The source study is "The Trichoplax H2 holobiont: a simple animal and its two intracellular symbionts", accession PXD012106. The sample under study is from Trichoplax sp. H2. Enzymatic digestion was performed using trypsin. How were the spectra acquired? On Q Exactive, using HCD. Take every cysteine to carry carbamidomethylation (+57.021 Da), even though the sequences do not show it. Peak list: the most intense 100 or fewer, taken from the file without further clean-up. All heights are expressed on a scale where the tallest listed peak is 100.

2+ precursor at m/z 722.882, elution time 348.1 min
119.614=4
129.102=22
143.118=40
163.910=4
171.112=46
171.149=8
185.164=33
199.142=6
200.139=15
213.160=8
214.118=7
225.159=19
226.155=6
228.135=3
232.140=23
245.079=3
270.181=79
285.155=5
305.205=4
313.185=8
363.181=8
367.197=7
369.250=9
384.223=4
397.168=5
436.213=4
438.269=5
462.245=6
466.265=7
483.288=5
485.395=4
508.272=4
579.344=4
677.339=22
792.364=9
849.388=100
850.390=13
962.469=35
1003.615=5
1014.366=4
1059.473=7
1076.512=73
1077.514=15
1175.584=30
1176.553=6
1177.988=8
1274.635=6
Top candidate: GIVVNIGDNTVMGR
Conf.: 99%
Modifications: none
Elemental formula: C60H105N19O20S
Monoisotopic mass: 1443.7504 Da
Explained intensity: 83%
Bonds covered: 10 of 13
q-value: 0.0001
Observed mass: 1443.749 Da
Residues the ladder does not order: G1-I2, N9-T10, G13-R14
Peaks accounted for: 849.388 y8; 270.181 b3; 1076.512 y10; 171.112 b2; 143.118 a2; 962.469 y9; 185.164 internal IV-28; 1175.584 y11; 232.140 y2; 677.339 y6; 200.139 internal NI-28; 1077.514 y10 13C; 850.390 y8 13C; 369.250 b4; 792.364 y7; 213.160 internal IV; 171.149 internal VV-28; 313.185 internal VVN; 363.181 y3; 214.118 internal VN; 466.265 b5-17; 199.142 internal VV; 462.245 y4; 285.155 internal NIG; 483.288 b5; 384.223 internal VNIG; 579.344 b6-17; 228.135 internal NI